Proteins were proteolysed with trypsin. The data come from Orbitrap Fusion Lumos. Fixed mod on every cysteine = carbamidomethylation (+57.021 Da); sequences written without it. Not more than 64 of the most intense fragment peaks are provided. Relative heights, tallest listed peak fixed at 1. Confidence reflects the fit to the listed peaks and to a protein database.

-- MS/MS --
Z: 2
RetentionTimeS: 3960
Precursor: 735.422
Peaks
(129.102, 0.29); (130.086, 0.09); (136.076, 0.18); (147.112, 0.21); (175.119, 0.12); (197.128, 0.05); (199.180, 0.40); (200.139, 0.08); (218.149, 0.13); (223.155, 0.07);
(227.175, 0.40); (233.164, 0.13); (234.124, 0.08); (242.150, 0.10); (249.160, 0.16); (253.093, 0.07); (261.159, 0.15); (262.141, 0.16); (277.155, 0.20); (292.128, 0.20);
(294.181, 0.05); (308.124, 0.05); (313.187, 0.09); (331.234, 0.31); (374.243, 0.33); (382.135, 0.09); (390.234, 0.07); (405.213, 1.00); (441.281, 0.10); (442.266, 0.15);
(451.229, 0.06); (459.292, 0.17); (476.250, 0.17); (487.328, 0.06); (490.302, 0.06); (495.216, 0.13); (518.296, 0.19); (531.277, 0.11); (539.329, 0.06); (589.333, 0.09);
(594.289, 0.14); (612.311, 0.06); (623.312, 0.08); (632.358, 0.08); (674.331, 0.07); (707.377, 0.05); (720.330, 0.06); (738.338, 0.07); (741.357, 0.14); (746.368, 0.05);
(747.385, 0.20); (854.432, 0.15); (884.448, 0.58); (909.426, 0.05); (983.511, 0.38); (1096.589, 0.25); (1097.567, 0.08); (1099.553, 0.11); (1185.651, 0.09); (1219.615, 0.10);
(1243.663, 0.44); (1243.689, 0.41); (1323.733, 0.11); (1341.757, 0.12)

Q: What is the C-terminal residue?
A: K = lysine.

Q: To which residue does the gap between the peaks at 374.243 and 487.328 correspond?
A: Gap 113.085: leucine or isoleucine (L/I), residue mass 113.084.

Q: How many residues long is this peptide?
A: 12 residues long.

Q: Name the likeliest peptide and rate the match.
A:
  IIFLVHDELKDK: near certain, 99%

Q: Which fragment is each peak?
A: 884.448 [y7]; 1243.663 [y10]; 227.175 [b2]; 199.180 [a2]; 983.511 [y8]; 374.243 [b3]; 129.102 [y1-H2O]; 1096.589 [y9]; 147.112 [y1]; 747.385 [y6]; 262.141 [y2]; 495.216 [int(HDEL)]; 1323.733 [b11]; 130.086 [y1-NH3]; 382.135 [int(HDE)]; 632.358 [y5]; 390.234 [y3]; 487.328 [b4]

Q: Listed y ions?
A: y1, y2, y3, y5, y6, y7, y8, y9 and y10.